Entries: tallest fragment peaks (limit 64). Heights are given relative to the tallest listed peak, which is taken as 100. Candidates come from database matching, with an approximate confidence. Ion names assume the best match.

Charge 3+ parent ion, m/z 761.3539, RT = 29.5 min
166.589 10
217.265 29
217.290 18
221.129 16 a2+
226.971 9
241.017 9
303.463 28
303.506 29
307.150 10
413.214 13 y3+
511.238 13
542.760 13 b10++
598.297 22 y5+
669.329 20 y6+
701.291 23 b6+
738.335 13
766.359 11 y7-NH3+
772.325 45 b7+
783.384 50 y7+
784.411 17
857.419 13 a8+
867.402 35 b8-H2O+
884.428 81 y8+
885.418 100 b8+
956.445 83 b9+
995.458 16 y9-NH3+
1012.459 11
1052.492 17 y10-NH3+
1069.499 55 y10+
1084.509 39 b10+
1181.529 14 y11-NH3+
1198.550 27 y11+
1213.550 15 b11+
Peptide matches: {"FTADHEALAQEGQTNAANHEK": 0.99}
Modifications: none
Calculated mass: 2281.0360 Da
Bonds covered: 11 of 20
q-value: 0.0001
Observed mass: 2281.040 Da
Residues the ladder does not order: F1-E6, G12-Q13, A17-N18, H19-K21

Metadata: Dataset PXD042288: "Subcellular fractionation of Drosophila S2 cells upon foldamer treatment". The biological material was derived from Drosophila melanogaster. Experimental condition: material: cultured cells; medium: Schneider's Drosophila medium; time: 48 h. The proteins underwent trypsin digestion. Instrument: Q Exactive HF, HCD.